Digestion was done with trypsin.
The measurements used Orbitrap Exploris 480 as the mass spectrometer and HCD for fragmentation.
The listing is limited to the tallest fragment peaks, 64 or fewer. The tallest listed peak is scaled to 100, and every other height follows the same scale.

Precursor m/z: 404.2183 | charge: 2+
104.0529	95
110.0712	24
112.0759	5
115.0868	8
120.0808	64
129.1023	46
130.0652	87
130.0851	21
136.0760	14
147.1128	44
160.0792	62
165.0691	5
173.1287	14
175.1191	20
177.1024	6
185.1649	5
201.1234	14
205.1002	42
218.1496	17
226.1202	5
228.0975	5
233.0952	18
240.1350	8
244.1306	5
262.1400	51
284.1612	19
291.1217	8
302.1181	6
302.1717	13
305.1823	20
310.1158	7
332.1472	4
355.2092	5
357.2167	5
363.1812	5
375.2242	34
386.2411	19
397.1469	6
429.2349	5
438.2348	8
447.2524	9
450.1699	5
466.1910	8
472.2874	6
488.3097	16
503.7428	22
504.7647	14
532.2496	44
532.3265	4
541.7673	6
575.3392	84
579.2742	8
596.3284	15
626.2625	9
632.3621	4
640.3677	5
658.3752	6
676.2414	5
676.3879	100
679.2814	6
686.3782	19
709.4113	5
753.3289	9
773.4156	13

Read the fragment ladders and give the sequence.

Precursor at m/z 404.2183 and 2+, hence neutral mass 806.422 Da.

y series (read from the C-terminus; start 19.018, water plus a proton):
y1 147.1128: +128.0950 = K
y2 262.1400: +115.0272 = D
y3 375.2242: +113.0842 = L/I
y4 488.3097: +113.0855 = L/I
y5 575.3392: +87.0295 = S
y6 676.3879: +101.0487 = T
Gap from the last y ion to MH+: 131.04 = M

The sequence assigned to this spectrum is MTSLIDK, and its computed mass is 806.421 Da. Caveat: nothing in these steps tells L from I.

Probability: 99%
Fragment ions: 676.3879 y6; 104.0529 immonium M; 575.3392 y5; 262.1400 y2; 129.1023 y1-H2O; 147.1128 y1; 205.1002 a2; 375.2242 y3; 130.0851 y1-NH3; 284.1612 internal TSL-H2O; 233.0952 b2; 488.3097 y4; 173.1287 internal SL-CO; 201.1234 internal SL; 302.1717 internal TSL; 658.3752 y6-H2O; 302.1181 b3-H2O; 244.1306 y2-H2O; 357.2167 y3-H2O; 429.2349 internal SLID